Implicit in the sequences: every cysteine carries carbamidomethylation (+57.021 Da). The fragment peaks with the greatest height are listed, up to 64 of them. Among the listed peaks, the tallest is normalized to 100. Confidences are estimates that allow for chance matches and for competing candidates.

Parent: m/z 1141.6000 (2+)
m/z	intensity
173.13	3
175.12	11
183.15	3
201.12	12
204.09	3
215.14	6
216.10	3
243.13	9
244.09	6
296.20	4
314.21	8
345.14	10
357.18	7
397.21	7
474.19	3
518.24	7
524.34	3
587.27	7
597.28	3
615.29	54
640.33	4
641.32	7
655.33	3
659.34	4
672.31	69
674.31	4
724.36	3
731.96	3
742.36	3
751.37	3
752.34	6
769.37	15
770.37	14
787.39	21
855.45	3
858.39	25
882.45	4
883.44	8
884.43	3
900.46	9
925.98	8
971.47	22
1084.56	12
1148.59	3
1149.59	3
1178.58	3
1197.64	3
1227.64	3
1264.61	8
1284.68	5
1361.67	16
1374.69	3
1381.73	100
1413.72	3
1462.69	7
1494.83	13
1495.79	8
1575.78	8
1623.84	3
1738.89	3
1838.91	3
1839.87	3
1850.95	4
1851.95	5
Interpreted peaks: y5 518.24; y6 615.29; y7 672.31; y8 858.39; y9 971.47; y12 1284.68; y13 1381.73; y14 1494.83; y15 1623.84; b2 201.12; b3 314.21; b7 787.39; b8 900.46; b10 1084.56; b11 1197.64; b3-H2O 296.20; b6-H2O 640.33; b6-NH3 641.32; b7-H2O 769.37; b7-NH3 770.37; b8-H2O 882.45; b8-NH3 883.44; a2 173.13; internal-LE-CO 215.14; internal-TN 216.10; internal-LE 243.13; internal-NE 244.09; internal-ETN 345.14; internal-NEI 357.18; internal-ETNE 474.19; internal-PSLIL 524.34
Top hit: SLLETNEIPSLILWGPPGCGK with an M+1 precursor - 0.90
Modified residues: only the fixed ones
Intensity explained: 75%
Order not fixed by the main ion series: S1-L2, E4-N6, P17-K21

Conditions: Material from Homo sapiens was analysed. Sample conditions: strain: OVISE; material: cultured cells; genotype: ARID1A mutant with tet-inducible wild-type ARID1A; treatment: vehicle (DMSO); time: 96 h; medium: RPMI 1640 with 10% fetal calf serum. Digested with trypsin. Fragmentation method: HCD.